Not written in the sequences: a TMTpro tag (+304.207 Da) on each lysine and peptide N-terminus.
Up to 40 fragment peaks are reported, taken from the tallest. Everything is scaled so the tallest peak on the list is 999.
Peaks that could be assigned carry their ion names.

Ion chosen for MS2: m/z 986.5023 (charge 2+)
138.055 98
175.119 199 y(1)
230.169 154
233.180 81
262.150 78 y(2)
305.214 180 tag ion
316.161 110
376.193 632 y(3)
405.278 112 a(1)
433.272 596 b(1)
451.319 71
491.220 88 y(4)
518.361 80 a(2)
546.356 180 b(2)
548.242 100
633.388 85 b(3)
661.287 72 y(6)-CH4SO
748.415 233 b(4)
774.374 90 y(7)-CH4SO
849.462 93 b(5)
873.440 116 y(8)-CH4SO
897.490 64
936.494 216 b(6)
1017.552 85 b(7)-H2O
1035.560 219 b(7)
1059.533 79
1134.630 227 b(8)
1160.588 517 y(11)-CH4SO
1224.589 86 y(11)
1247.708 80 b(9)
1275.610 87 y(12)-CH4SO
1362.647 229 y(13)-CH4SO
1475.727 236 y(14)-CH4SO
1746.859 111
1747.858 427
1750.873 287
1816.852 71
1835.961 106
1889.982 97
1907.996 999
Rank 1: QISDTSVVLSM[+15.9949]DNSR
Assignment confidence: near certain, 99%
Elemental formula: C74[13C]7H139N21[15N]2O31S
Mass error: -0.2 ppm
Bonds covered: 13 of 14

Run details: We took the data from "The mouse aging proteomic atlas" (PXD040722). The biological material was derived from Mus musculus. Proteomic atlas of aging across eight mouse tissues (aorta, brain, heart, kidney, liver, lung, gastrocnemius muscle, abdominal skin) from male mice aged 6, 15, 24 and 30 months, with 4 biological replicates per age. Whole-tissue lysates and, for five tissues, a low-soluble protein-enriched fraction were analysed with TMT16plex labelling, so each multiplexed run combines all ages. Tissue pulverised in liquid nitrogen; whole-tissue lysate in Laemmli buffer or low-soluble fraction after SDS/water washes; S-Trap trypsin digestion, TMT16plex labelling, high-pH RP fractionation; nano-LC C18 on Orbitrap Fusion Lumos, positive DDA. The peptides result from digestion with trypsin. Acquisition was done on Orbitrap Fusion Lumos.